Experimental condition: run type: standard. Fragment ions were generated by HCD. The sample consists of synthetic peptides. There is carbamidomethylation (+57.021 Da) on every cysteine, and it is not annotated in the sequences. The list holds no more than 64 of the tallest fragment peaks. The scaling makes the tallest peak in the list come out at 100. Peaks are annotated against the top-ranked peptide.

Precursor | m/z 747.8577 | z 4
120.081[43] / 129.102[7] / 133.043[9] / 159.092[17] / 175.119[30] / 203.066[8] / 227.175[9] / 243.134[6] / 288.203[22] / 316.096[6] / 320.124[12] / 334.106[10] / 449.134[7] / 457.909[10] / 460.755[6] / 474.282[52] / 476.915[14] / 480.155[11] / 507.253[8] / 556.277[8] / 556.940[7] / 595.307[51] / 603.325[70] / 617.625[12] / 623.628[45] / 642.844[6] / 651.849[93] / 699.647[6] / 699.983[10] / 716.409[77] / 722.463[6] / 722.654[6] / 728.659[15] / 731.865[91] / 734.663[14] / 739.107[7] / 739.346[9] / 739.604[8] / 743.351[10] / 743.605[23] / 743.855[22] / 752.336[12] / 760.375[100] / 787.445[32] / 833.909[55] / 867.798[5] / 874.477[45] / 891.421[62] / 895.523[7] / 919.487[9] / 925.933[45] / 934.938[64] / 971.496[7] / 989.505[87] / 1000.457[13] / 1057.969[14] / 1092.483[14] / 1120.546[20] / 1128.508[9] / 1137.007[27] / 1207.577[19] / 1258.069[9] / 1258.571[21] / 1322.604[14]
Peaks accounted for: imm. F (120.081), imm. C(cam) (133.043), imm. W (159.092), y1 (175.119), DS internal (203.066), LE internal (243.134), y2 (288.203), DSM-H2O internal (316.096), GFD internal (320.124), DSM internal (334.106), DSMD internal (449.134), b10(2+) (460.755), y3 (474.282), CGFD internal (480.155), b16(3+) (507.253), b17(3+) (556.277), b13(2+) (595.307), y4 (603.325), b19(3+) (623.628), b14-H2O(2+) (642.844), b14(2+) (651.849), y5 (716.409), b15(2+) (731.865), b22(3+) (734.663), prec-H2O(4+) (743.351), prec-NH3(4+) (743.605), prec-NH3(4+)+i (743.855), b16(2+) (760.375), y6 (787.445), b17(2+) (833.909), y7 (874.477), b18(2+) (891.421), b19-H2O(2+) (925.933), b19(2+) (934.938), y8-H2O (971.496), y8 (989.505), b20(2+) (1000.457), b21(2+) (1057.969), b22-H2O(2+) (1092.483), y9 (1120.546), b23(2+) (1137.007), y10 (1207.577), b25(2+) (1258.069), b25(2+)+i (1258.571), y11 (1322.604)
Rank 1: RAQAKPGPGGPGDICGFDSMDSALEWLR
Confidence: 99%
Elemental formula: C128H198N38O41S2
Monoisotopic mass: 2987.4018 Da
Matched intensity: 89%
Residues whose order the peaks leave open: R1-G10, P11-D13